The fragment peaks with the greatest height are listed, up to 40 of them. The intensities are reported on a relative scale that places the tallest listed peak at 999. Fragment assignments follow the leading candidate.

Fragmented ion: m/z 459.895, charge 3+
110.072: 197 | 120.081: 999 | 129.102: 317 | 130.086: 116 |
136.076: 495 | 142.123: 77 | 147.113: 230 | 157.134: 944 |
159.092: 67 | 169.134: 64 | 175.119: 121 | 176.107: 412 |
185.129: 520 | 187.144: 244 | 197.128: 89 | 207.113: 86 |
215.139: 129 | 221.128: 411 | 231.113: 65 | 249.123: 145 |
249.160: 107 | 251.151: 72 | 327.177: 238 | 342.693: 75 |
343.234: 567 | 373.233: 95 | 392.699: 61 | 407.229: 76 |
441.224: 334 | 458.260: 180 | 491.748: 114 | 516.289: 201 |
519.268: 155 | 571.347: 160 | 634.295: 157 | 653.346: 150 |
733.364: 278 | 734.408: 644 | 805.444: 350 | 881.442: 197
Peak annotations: 175.12 (y1 +R); 516.29 (y5); 653.35 (y6 +H); 327.18 (y6^2+); 392.70 (y7^2+ +M); 881.44 (y8 +P); 441.22 (y8^2+); 491.75 (y9^2+ +T); 249.12 (b2 +FT); 231.11 (b2-18); 221.13 (a2); 110.07 (immonium H); 120.08 (immonium F)
Plausible peptides:
* FTFTPMHGVGQR (0.99)
Modifications: none; Chemical formula: C62H92N18O16S; Explained intensity: 33%; Cleavages seen: 7 of 11; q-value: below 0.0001

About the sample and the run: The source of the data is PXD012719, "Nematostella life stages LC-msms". Species sampled: Nematostella vectensis. The protease used was trypsin. Acquired on Q Exactive with HCD.